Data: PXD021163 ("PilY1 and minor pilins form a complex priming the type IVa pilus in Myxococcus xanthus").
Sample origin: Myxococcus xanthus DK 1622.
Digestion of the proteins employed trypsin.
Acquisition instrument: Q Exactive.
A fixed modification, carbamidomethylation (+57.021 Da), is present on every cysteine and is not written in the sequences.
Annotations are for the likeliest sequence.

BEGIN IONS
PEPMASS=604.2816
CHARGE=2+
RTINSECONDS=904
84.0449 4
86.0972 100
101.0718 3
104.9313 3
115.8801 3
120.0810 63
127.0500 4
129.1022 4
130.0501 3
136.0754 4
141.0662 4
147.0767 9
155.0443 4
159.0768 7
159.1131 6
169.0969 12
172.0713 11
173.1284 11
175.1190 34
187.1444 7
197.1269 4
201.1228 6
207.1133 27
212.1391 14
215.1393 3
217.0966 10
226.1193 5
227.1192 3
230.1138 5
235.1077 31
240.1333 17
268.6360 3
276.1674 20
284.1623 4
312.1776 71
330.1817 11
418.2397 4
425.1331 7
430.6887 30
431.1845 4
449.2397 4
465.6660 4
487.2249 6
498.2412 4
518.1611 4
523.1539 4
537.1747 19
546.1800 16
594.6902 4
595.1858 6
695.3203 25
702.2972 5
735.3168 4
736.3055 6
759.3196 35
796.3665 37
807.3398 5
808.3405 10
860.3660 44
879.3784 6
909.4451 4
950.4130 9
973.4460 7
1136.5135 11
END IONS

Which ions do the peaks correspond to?
86.0972 = immonium L/I; 120.0810 = immonium F; 141.0662 = int TG-H2O; 159.0768 = int TG; 173.1284 = int SI-CO; 175.1190 = y1; 187.1444 = int IT-CO; 197.1269 = int IT-H2O; 201.1228 = int SI; 207.1133 = a2; 215.1393 = int IT; 217.0966 = b2-H2O; 235.1077 = b2; 312.1776 = y2; 330.1817 = b3-H2O; 430.6887 = y8++; 449.2397 = b4; 487.2249 = y9++; 498.2412 = y4; 695.3203 = y7-CH4SO; 702.2972 = y6; 759.3196 = y7; 796.3665 = y8-CH4SO; 860.3660 = y8; 973.4460 = y9

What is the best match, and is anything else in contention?
FSITGGM[Oxidation]ADHR
How sure: 0.99

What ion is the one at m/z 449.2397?
m/z 449.2397 corresponds to b4, i.e. the first 4 residues (FSIT), charge 1+.